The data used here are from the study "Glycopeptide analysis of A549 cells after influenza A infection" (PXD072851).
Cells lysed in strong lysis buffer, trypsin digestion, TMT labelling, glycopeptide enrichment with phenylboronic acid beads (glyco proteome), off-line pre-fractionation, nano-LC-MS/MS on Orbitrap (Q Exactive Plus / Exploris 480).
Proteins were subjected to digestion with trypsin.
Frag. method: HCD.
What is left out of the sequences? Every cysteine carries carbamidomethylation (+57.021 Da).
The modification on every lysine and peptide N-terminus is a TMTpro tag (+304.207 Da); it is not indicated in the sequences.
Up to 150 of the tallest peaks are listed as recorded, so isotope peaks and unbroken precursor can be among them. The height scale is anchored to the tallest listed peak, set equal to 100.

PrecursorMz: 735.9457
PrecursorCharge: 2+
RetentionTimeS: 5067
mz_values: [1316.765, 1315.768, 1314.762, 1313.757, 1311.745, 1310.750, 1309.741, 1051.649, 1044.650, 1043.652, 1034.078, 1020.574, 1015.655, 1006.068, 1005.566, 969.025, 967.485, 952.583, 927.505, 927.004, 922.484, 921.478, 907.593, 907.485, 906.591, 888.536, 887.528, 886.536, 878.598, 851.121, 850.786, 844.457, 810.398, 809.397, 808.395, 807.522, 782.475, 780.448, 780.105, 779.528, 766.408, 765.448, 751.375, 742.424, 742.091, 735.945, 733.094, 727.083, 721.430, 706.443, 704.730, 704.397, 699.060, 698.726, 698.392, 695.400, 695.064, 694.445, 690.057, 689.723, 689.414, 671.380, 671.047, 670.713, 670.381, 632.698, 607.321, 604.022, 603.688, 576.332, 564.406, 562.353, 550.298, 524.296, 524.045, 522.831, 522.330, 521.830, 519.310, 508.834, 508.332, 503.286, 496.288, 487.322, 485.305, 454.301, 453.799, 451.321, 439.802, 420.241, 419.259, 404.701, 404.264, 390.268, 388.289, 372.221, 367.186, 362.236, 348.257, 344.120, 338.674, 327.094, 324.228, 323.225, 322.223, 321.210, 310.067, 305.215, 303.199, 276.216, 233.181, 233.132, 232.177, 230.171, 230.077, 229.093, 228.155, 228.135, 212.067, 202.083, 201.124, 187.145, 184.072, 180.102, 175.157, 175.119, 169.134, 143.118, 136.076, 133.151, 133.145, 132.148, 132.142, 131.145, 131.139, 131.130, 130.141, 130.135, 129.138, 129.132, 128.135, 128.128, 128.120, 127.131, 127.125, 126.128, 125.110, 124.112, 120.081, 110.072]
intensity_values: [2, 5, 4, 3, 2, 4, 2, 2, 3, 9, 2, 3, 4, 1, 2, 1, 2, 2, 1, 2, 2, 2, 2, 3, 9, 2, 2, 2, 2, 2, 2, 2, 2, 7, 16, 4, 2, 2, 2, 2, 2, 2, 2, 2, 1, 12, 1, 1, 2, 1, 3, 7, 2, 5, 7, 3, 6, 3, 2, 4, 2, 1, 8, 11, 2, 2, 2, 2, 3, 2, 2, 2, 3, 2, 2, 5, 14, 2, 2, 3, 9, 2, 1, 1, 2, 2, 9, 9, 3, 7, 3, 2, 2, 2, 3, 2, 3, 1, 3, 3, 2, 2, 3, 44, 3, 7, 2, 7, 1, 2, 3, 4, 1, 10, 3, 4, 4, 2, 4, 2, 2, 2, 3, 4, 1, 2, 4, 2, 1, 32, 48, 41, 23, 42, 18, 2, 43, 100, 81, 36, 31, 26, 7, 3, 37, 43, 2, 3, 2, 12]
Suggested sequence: DVGIW[Dioxidation]LK (about even, 40%)
Interpreted peaks:
126.13: reporter ion
127.13: reporter ion
127.13: reporter ion
128.13: reporter ion
128.14: reporter ion
129.13: reporter ion
129.14: reporter ion
130.14: reporter ion
130.14: reporter ion
131.14: reporter ion
131.15: reporter ion
132.14: reporter ion
132.15: reporter ion
133.15: reporter ion
133.15: reporter ion
305.22: intact tag
420.24: b(1)
451.32: y(1)
519.31: b(2)
564.41: y(2)
576.33: b(3)
689.41: b(4)
735.95: prec++
765.45: y(3)-NH3
782.48: y(3)
907.49: b(5)
952.58: y(5)
1020.57: b(6)
1051.65: y(6)